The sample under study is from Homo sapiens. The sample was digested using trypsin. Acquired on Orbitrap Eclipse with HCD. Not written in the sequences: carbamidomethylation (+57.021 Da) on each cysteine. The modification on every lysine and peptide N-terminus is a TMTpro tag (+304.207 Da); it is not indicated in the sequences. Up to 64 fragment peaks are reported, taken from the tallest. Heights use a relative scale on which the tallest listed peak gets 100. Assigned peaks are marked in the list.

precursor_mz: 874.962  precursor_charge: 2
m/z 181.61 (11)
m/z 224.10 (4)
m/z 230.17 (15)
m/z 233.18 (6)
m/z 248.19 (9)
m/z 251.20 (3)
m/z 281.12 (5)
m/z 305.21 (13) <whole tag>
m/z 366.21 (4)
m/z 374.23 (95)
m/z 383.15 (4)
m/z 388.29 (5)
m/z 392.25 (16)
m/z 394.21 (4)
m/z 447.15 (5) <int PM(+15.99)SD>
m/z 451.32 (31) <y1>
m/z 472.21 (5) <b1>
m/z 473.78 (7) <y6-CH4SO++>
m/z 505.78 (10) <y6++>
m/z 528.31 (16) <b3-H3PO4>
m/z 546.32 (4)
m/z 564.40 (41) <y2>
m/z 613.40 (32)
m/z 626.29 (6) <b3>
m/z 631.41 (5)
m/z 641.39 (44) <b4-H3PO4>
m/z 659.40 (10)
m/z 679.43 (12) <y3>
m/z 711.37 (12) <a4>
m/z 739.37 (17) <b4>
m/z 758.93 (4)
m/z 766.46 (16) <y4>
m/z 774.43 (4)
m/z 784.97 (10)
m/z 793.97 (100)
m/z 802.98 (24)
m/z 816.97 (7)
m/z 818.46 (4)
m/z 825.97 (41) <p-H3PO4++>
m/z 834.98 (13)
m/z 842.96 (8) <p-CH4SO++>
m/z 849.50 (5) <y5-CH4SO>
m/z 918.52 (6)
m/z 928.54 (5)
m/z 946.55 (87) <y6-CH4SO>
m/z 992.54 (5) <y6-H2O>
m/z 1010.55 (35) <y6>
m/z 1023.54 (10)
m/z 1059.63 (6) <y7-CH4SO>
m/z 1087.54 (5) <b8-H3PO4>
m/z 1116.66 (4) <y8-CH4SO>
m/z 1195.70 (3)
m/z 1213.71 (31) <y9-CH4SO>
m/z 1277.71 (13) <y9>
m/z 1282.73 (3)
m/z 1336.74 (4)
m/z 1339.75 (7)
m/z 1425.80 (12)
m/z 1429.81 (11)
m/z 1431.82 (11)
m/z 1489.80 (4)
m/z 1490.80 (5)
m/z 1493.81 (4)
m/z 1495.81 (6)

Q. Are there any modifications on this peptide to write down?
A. Yes. The peptide carries the following: phosphorylation on S1 and oxidation on M6.

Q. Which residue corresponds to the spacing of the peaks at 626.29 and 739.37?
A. gap=113.08; residue=leucine or isoleucine (L/I); residue mass=113.08

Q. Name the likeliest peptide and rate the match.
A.
1. S(+79.97)PGLPM(+15.99)SDLK 99%

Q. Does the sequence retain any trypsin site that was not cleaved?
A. Zero missed sites.